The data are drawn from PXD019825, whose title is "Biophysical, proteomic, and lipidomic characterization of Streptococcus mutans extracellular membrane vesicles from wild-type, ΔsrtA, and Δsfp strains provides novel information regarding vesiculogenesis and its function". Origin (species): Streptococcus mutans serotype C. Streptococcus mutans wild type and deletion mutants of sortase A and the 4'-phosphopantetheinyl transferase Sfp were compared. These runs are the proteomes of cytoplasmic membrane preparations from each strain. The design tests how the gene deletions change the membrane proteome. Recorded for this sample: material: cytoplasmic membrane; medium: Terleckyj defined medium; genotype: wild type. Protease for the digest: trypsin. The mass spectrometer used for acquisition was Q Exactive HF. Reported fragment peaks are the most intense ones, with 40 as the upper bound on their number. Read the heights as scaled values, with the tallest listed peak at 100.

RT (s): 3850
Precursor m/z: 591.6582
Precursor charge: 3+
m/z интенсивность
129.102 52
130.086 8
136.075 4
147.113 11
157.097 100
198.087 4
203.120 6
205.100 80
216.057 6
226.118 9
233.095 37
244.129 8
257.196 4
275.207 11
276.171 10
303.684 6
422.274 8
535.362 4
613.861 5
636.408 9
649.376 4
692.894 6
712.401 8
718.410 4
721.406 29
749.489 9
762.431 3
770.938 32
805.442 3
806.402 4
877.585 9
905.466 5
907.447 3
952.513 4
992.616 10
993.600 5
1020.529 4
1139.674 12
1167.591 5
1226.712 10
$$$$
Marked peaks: 129.10 y1-H2O, 130.09 y1-NH3, 147.11 y1, 157.10 VG internal, 205.10 a2, 233.10 b2, 244.13 DK internal, 257.20 y2-H2O, 275.21 y2, 276.17 FK internal, 422.27 y3, 535.36 y4, 613.86 y10^2, 636.41 y5, 649.38 y11^2, 692.89 y12^2, 712.40 y13-H2O^2, 721.41 y13^2, 749.49 y6, 762.43 y14-NH3^2, 770.94 y14^2, 877.59 y7, 992.62 y8, 1139.67 y9, 1226.71 y10
Assignment: TMVGSASFDKITLFKK
Estimated probability: 0.99
Modified residues: none
Calculated monoisotopic mass: 1771.9542 Da
Matched intensity: 87%
Protein: Phosphoenolpyruvate carboxylase (ppc, Q8DV10)
Location: 32-47
Taxon: Streptococcus mutans
Observed mass: 1771.953 Da